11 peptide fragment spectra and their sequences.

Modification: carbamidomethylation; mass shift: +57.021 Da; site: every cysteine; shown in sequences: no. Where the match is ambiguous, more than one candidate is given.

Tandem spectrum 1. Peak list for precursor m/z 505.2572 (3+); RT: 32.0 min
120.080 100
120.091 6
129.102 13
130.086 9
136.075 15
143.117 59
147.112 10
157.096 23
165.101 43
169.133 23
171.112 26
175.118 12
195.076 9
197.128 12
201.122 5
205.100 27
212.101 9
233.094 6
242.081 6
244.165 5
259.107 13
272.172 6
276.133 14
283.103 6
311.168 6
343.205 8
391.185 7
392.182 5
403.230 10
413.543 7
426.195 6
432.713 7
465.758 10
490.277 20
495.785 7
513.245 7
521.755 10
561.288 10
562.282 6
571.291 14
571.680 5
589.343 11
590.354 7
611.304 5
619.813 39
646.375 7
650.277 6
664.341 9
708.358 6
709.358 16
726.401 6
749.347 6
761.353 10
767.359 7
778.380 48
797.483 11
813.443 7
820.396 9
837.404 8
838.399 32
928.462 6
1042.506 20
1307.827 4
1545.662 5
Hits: {"FQPVNDSHVFAPR": 0.99}
PTMs: none; Error: +1.6 ppm; Bonds covered: 11 of 12; Protein's organism: Caenorhabditis elegans
Fragment annotation:
120.080 100 imm. F
120.091 6 ?
129.102 13 ?
130.086 9 ?
136.075 15 ?
143.117 59 ?
147.112 10 ?
157.096 23 ?
165.101 43 ?
169.133 23 ?
171.112 26 ?
175.118 12 y1
195.076 9 ?
197.128 12 ?
201.122 5 ?
205.100 27 ?
212.101 9 ?
233.094 6 ?
242.081 6 ?
244.165 5 ?
259.107 13 b2-NH3
272.172 6 y2
276.133 14 b2
283.103 6 ?
311.168 6 int. PVN
343.205 8 y3
391.185 7 ?
392.182 5 ?
403.230 10 ?
413.543 7 y11+++
426.195 6 int. PVND
432.713 7 ?
465.758 10 ?
490.277 20 y4
495.785 7 ?
513.245 7 y9-NH3++
521.755 10 y9++
561.288 10 ?
562.282 6 y10-H2O++
571.291 14 y10++
571.680 5 ?
589.343 11 y5
590.354 7 ?
611.304 5 y11-NH3++
619.813 39 y11++
646.375 7 ?
650.277 6 ?
664.341 9 ?
708.358 6 ?
709.358 16 ?
726.401 6 y6
749.347 6 ?
761.353 10 ?
767.359 7 ?
778.380 48 ?
797.483 11 ?
813.443 7 y7
820.396 9 ?
837.404 8 ?
838.399 32 ?
928.462 6 y8
1042.506 20 y9
1307.827 4 ?
1545.662 5 ?

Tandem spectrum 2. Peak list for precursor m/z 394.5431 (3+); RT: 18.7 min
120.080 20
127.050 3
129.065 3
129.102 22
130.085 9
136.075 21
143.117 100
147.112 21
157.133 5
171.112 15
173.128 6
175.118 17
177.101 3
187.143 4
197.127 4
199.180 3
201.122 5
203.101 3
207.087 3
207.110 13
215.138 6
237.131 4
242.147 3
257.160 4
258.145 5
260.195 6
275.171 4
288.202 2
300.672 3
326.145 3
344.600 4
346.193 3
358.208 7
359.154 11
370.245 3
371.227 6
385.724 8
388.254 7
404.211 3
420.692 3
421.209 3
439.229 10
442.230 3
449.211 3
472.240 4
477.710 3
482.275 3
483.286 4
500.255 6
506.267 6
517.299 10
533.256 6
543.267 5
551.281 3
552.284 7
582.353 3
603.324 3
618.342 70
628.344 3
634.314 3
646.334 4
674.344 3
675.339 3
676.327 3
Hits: {"HSTLPLEEQK": 0.90}
PTMs: none; Error: -1.1 ppm; Bonds covered: 7 of 9; Protein's organism: Caenorhabditis elegans
Fragment annotation:
120.080 20 ?
127.050 3 ?
129.065 3 ?
129.102 22 y1-H2O
130.085 9 y1-NH3
136.075 21 ?
143.117 100 ?
147.112 21 y1
157.133 5 ?
171.112 15 ?
173.128 6 ?
175.118 17 ?
177.101 3 ?
187.143 4 ?
197.127 4 ?
199.180 3 ?
201.122 5 ?
203.101 3 ?
207.087 3 b2-H2O
207.110 13 ?
215.138 6 ?
237.131 4 ?
242.147 3 ?
257.160 4 y2-H2O
258.145 5 y2-NH3
260.195 6 ?
275.171 4 y2
288.202 2 ?
300.672 3 ?
326.145 3 b3
344.600 4 ?
346.193 3 ?
358.208 7 ?
359.154 11 ?
370.245 3 ?
371.227 6 ?
385.724 8 ?
388.254 7 ?
404.211 3 y3
420.692 3 ?
421.209 3 ?
439.229 10 b4
442.230 3 ?
449.211 3 ?
472.240 4 ?
477.710 3 ?
482.275 3 ?
483.286 4 ?
500.255 6 ?
506.267 6 ?
517.299 10 ?
533.256 6 y4
543.267 5 ?
551.281 3 ?
552.284 7 ?
582.353 3 ?
603.324 3 ?
618.342 70 ?
628.344 3 ?
634.314 3 ?
646.334 4 y5
674.344 3 ?
675.339 3 ?
676.327 3 ?

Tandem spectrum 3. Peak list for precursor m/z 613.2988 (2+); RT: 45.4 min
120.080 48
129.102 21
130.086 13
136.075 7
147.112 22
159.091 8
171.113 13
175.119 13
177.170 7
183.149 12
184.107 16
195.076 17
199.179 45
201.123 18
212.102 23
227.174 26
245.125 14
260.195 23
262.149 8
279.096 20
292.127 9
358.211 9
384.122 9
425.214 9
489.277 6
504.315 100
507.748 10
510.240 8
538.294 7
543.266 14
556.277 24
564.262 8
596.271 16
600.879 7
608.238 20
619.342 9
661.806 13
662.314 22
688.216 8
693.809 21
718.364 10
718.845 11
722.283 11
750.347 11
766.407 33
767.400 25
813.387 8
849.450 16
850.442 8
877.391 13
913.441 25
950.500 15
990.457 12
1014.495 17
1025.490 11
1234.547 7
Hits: {"NPTM(ox)FDPFLK": 0.99}
PTMs: oxidation on M4; Error: -1.5 ppm; Bonds covered: 8 of 9; Protein's organism: Caenorhabditis elegans
Fragment annotation:
120.080 48 imm. F
129.102 21 y1-H2O
130.086 13 y1-NH3
136.075 7 ?
147.112 22 y1
159.091 8 ?
171.113 13 ?
175.119 13 ?
177.170 7 ?
183.149 12 ?
184.107 16 a2
195.076 17 b2-NH3
199.179 45 ?
201.123 18 ?
212.102 23 b2
227.174 26 ?
245.125 14 int. PF
260.195 23 y2
262.149 8 ?
279.096 20 ?
292.127 9 ?
358.211 9 int. PFL
384.122 9 ?
425.214 9 ?
489.277 6 ?
504.315 100 y4
507.748 10 y8++
510.240 8 ?
538.294 7 ?
543.266 14 ?
556.277 24 y9++
564.262 8 ?
596.271 16 ?
600.879 7 ?
608.238 20 int. PTM(ox)FD
619.342 9 y5
661.806 13 ?
662.314 22 ?
688.216 8 ?
693.809 21 ?
718.364 10 ?
718.845 11 ?
722.283 11 b6
750.347 11 ?
766.407 33 y6
767.400 25 ?
813.387 8 ?
849.450 16 y7-CH4SO
850.442 8 ?
877.391 13 ?
913.441 25 y7
950.500 15 y8-CH4SO
990.457 12 ?
1014.495 17 y8
1025.490 11 ?
1234.547 7 ?

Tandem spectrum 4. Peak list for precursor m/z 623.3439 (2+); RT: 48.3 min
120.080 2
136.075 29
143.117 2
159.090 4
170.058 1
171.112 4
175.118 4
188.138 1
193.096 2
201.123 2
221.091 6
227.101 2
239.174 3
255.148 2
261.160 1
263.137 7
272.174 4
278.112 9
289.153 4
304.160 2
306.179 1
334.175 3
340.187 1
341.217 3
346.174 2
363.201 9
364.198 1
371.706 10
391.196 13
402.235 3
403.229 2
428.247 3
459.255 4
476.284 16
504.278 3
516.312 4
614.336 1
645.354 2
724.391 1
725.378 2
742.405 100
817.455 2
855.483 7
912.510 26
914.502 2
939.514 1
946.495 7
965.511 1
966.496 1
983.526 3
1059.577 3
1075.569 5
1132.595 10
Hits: {"LGYGLPELVER": 0.99}
PTMs: none; Error: -2.6 ppm; Bonds covered: 10 of 10; Protein's organism: Caenorhabditis elegans
Fragment annotation:
120.080 2 ?
136.075 29 imm. Y
143.117 2 a2
159.090 4 ?
170.058 1 ?
171.112 4 b2
175.118 4 y1
188.138 1 ?
193.096 2 int. GY-CO
201.123 2 ?
221.091 6 int. GY
227.101 2 int. PE
239.174 3 ?
255.148 2 ?
261.160 1 ?
263.137 7 ?
272.174 4 ?
278.112 9 int. GYG
289.153 4 ?
304.160 2 y2
306.179 1 a3
334.175 3 b3
340.187 1 int. LPE
341.217 3 ?
346.174 2 ?
363.201 9 a4
364.198 1 ?
371.706 10 y6++
391.196 13 b4
402.235 3 ?
403.229 2 y3
428.247 3 y7++
459.255 4 ?
476.284 16 a5
504.278 3 b5
516.312 4 y4
614.336 1 parent-H2O++
645.354 2 y5
724.391 1 y6-H2O
725.378 2 y6-NH3
742.405 100 y6
817.455 2 ?
855.483 7 y7
912.510 26 y8
914.502 2 ?
939.514 1 ?
946.495 7 ?
965.511 1 ?
966.496 1 ?
983.526 3 ?
1059.577 3 ?
1075.569 5 y9
1132.595 10 y10

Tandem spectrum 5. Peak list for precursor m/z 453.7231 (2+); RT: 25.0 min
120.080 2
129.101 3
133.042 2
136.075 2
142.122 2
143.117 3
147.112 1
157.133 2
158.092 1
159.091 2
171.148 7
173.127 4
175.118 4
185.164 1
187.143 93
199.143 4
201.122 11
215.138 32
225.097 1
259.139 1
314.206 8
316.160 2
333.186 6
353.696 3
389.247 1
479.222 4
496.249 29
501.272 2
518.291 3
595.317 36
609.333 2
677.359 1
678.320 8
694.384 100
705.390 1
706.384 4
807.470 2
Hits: {"DLCETLR": 0.90}
PTMs: only the fixed ones; Error: +4.4 ppm; Bonds covered: 4 of 6; Protein's organism: Caenorhabditis elegans
Fragment annotation:
120.080 2 ?
129.101 3 ?
133.042 2 imm. C(cam)
136.075 2 ?
142.122 2 ?
143.117 3 ?
147.112 1 ?
157.133 2 ?
158.092 1 y1-NH3
159.091 2 ?
171.148 7 ?
173.127 4 ?
175.118 4 y1
185.164 1 ?
187.143 93 ?
199.143 4 ?
201.122 11 a2
215.138 32 ?
225.097 1 ?
259.139 1 ?
314.206 8 ?
316.160 2 ?
333.186 6 ?
353.696 3 ?
389.247 1 y3
479.222 4 ?
496.249 29 ?
501.272 2 y4-NH3
518.291 3 y4
595.317 36 ?
609.333 2 ?
677.359 1 ?
678.320 8 y5
694.384 100 ?
705.390 1 ?
706.384 4 ?
807.470 2 ?

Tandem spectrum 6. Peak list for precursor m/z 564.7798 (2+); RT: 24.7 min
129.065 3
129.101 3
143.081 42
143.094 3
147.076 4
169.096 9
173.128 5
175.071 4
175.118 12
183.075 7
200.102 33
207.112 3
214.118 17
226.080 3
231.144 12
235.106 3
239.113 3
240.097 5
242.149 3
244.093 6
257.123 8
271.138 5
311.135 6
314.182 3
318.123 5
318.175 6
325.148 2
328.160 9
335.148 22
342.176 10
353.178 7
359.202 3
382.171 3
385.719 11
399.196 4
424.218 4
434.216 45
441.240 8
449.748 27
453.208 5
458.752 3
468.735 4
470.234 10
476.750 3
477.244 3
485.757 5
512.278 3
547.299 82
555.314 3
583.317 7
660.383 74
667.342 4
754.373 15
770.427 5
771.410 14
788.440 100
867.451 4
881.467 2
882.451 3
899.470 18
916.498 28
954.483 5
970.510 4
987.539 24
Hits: {"SSSLSSYVGGGK": 0.90}
PTMs: none; Error: -0.7 ppm; Bonds covered: 5 of 11; Protein's organism: Caenorhabditis elegans
Fragment annotation:
129.065 3 ?
129.101 3 y1-H2O
143.081 42 ?
143.094 3 ?
147.076 4 a2
169.096 9 ?
173.128 5 ?
175.071 4 b2
175.118 12 ?
183.075 7 ?
200.102 33 ?
207.112 3 ?
214.118 17 ?
226.080 3 ?
231.144 12 ?
235.106 3 ?
239.113 3 ?
240.097 5 ?
242.149 3 ?
244.093 6 b3-H2O
257.123 8 ?
271.138 5 ?
311.135 6 ?
314.182 3 ?
318.123 5 ?
318.175 6 y4
325.148 2 ?
328.160 9 ?
335.148 22 ?
342.176 10 ?
353.178 7 ?
359.202 3 ?
382.171 3 ?
385.719 11 ?
399.196 4 ?
424.218 4 ?
434.216 45 ?
441.240 8 ?
449.748 27 ?
453.208 5 ?
458.752 3 ?
468.735 4 y10-H2O++
470.234 10 ?
476.750 3 ?
477.244 3 ?
485.757 5 ?
512.278 3 ?
547.299 82 ?
555.314 3 ?
583.317 7 ?
660.383 74 ?
667.342 4 y7
754.373 15 y8
770.427 5 ?
771.410 14 ?
788.440 100 ?
867.451 4 y9
881.467 2 ?
882.451 3 ?
899.470 18 ?
916.498 28 ?
954.483 5 y10
970.510 4 ?
987.539 24 ?

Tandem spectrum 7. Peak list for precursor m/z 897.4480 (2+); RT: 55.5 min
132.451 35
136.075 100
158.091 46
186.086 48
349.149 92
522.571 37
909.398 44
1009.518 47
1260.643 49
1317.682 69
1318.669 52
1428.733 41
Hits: {"NAYQGPTWAETIAIMK": 0.90}
PTMs: none; Error: -0.2 ppm; Bonds covered: 4 of 15; Protein's organism: Caenorhabditis elegans
Fragment annotation:
132.451 35 ?
136.075 100 imm. Y
158.091 46 a2
186.086 48 b2
349.149 92 b3
522.571 37 ?
909.398 44 ?
1009.518 47 ?
1260.643 49 y11
1317.682 69 y12
1318.669 52 ?
1428.733 41 y13-NH3

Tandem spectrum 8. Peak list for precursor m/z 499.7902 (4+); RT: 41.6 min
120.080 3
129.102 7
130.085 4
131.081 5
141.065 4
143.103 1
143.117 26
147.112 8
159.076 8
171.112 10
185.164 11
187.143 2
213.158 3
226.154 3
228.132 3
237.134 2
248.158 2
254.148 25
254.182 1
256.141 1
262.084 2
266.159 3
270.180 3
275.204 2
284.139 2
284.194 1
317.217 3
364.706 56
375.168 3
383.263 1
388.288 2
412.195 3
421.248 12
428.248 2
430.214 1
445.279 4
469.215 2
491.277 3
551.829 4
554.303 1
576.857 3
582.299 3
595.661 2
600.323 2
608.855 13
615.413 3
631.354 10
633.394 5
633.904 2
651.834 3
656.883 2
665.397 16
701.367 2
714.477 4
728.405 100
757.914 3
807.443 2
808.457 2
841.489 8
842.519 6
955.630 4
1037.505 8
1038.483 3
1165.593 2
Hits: {"VLGLVLVHKPYEVSDVTK": 0.90}
PTMs: none; Error: -4.4 ppm; Bonds covered: 10 of 17; Protein's organism: Caenorhabditis elegans
Fragment annotation:
120.080 3 ?
129.102 7 y1-H2O
130.085 4 y1-NH3
131.081 5 ?
141.065 4 ?
143.103 1 ?
143.117 26 ?
147.112 8 y1
159.076 8 ?
171.112 10 ?
185.164 11 a2
187.143 2 ?
213.158 3 b2
226.154 3 ?
228.132 3 ?
237.134 2 ?
248.158 2 y2
254.148 25 ?
254.182 1 ?
256.141 1 ?
262.084 2 ?
266.159 3 ?
270.180 3 b3
275.204 2 ?
284.139 2 ?
284.194 1 ?
317.217 3 ?
364.706 56 ?
375.168 3 ?
383.263 1 b4
388.288 2 ?
412.195 3 ?
421.248 12 ?
428.248 2 ?
430.214 1 ?
445.279 4 ?
469.215 2 ?
491.277 3 ?
551.829 4 ?
554.303 1 ?
576.857 3 ?
582.299 3 ?
595.661 2 ?
600.323 2 ?
608.855 13 ?
615.413 3 ?
631.354 10 ?
633.394 5 ?
633.904 2 ?
651.834 3 y11++
656.883 2 ?
665.397 16 ?
701.367 2 y12++
714.477 4 ?
728.405 100 ?
757.914 3 y13++
807.443 2 y14++
808.457 2 ?
841.489 8 ?
842.519 6 ?
955.630 4 ?
1037.505 8 y9
1038.483 3 ?
1165.593 2 y10

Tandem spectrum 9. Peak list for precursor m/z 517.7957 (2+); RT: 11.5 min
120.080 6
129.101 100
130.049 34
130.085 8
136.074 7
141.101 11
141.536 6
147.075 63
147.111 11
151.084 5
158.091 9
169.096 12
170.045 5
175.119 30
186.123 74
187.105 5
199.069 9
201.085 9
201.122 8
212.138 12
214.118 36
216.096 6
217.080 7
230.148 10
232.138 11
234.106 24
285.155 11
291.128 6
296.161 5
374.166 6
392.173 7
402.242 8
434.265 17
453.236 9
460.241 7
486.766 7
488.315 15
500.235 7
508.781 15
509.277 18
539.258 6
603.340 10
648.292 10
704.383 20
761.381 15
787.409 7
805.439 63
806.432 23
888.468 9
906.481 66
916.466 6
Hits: {"KTTTDTIVR": 0.99}
PTMs: none; Error: +0.1 ppm; Bonds covered: 6 of 8
Fragment annotation:
120.080 6 ?
129.101 100 ?
130.049 34 ?
130.085 8 ?
136.074 7 ?
141.101 11 ?
141.536 6 ?
147.075 63 ?
147.111 11 ?
151.084 5 ?
158.091 9 y1-NH3
169.096 12 ?
170.045 5 ?
175.119 30 y1
186.123 74 ?
187.105 5 ?
199.069 9 ?
201.085 9 ?
201.122 8 ?
212.138 12 b2-H2O
214.118 36 ?
216.096 6 ?
217.080 7 ?
230.148 10 b2
232.138 11 ?
234.106 24 ?
285.155 11 ?
291.128 6 ?
296.161 5 ?
374.166 6 ?
392.173 7 ?
402.242 8 ?
434.265 17 ?
453.236 9 ?
460.241 7 ?
486.766 7 ?
488.315 15 y4
500.235 7 ?
508.781 15 parent-H2O++
509.277 18 parent-NH3++
539.258 6 ?
603.340 10 y5
648.292 10 ?
704.383 20 y6
761.381 15 ?
787.409 7 ?
805.439 63 y7
806.432 23 ?
888.468 9 y8-H2O
906.481 66 y8
916.466 6 ?

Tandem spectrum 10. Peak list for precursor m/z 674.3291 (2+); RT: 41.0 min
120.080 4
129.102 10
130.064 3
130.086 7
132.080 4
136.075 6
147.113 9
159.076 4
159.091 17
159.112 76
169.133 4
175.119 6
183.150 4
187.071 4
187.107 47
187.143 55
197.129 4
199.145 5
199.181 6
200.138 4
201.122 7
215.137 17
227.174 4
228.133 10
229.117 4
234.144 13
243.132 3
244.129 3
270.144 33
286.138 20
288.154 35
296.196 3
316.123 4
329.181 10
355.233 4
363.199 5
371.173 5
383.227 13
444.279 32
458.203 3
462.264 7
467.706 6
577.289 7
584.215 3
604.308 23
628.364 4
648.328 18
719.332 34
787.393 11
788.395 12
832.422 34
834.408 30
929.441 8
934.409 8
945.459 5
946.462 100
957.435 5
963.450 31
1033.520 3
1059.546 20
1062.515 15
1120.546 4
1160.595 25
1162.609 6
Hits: {"ADVVEWADVTSR": 0.99}
PTMs: none; Error: -2.2 ppm; Bonds covered: 9 of 11; Protein's organism: Caenorhabditis elegans
Fragment annotation:
120.080 4 ?
129.102 10 ?
130.064 3 ?
130.086 7 ?
132.080 4 ?
136.075 6 ?
147.113 9 ?
159.076 4 a2
159.091 17 imm. W
159.112 76 ?
169.133 4 ?
175.119 6 y1
183.150 4 ?
187.071 4 b2
187.107 47 ?
187.143 55 ?
197.129 4 ?
199.145 5 ?
199.181 6 ?
200.138 4 ?
201.122 7 ?
215.137 17 ?
227.174 4 ?
228.133 10 ?
229.117 4 ?
234.144 13 ?
243.132 3 ?
244.129 3 ?
270.144 33 ?
286.138 20 b3
288.154 35 ?
296.196 3 ?
316.123 4 ?
329.181 10 ?
355.233 4 ?
363.199 5 y3
371.173 5 ?
383.227 13 ?
444.279 32 ?
458.203 3 ?
462.264 7 y4
467.706 6 ?
577.289 7 y5
584.215 3 ?
604.308 23 ?
628.364 4 ?
648.328 18 y6
719.332 34 ?
787.393 11 ?
788.395 12 ?
832.422 34 ?
834.408 30 y7
929.441 8 ?
934.409 8 ?
945.459 5 ?
946.462 100 ?
957.435 5 ?
963.450 31 y8
1033.520 3 ?
1059.546 20 ?
1062.515 15 y9
1120.546 4 ?
1160.595 25 ?
1162.609 6 ?

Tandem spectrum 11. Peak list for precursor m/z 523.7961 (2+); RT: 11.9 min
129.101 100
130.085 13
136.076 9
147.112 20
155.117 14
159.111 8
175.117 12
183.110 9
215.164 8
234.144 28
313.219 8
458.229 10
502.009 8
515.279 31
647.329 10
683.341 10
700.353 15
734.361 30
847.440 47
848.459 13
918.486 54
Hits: {"KALSDANISK": 0.99}
PTMs: none; Error: +0.8 ppm; Bonds covered: 8 of 9; Protein's organism: Caenorhabditis elegans
Fragment annotation:
129.101 100 y1-H2O
130.085 13 y1-NH3
136.076 9 ?
147.112 20 y1
155.117 14 ?
159.111 8 ?
175.117 12 ?
183.110 9 b2-NH3
215.164 8 ?
234.144 28 y2
313.219 8 b3
458.229 10 ?
502.009 8 ?
515.279 31 b5
647.329 10 y6
683.341 10 b7-NH3
700.353 15 b7
734.361 30 y7
847.440 47 y8
848.459 13 ?
918.486 54 y9

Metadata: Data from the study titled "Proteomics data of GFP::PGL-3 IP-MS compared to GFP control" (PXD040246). Sample species: Caenorhabditis elegans. Recorded for this sample: material: embryos; treatment: heat stress (26 °C); extract: GFP-Trap immunoprecipitation. Protein cleavage by trypsin. Note that the data were acquired on Orbitrap Exploris 480 with HCD fragmentation.